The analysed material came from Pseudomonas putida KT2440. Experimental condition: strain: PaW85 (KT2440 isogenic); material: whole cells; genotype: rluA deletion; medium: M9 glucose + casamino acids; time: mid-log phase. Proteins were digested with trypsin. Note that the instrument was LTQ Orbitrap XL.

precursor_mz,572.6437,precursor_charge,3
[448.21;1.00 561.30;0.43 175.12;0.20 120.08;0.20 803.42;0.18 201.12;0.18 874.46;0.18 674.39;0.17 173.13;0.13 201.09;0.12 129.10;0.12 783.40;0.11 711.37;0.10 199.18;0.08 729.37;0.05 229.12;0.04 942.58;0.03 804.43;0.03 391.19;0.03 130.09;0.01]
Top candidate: LDTAGASLLAELLGSER
Certainty: firm, 99%
Molecular formula: C73H126N20O27
Calculated mass: 1714.9101 Da
Error: -0.5 ppm
Backbone bonds with an ion: 9 of 16
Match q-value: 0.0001
Protein match: ABC transporter, permease protein (PP_0142, Q88RI7)
Taxon: Pseudomonas putida
Neutral mass: 1714.909 Da
Stretches of unproven order: L1-D2, T3-L8, S15-E16
Identified fragments:
[448.21;1.00 [y4] 561.30;0.43 [y5] 175.12;0.20 [y1] 120.08;0.20 [unknown] 803.42;0.18 [y7] 201.12;0.18 [a2] 874.46;0.18 [y8] 674.39;0.17 [y6] 173.13;0.13 [unknown] 201.09;0.12 [internal AE] 129.10;0.12 [unknown] 783.40;0.11 [unknown] 711.37;0.10 [b8-H2O] 199.18;0.08 [unknown] 729.37;0.05 [b8] 229.12;0.04 [b2] 942.58;0.03 [unknown] 804.43;0.03 [unknown] 391.19;0.03 [y3] 130.09;0.01 [unknown]]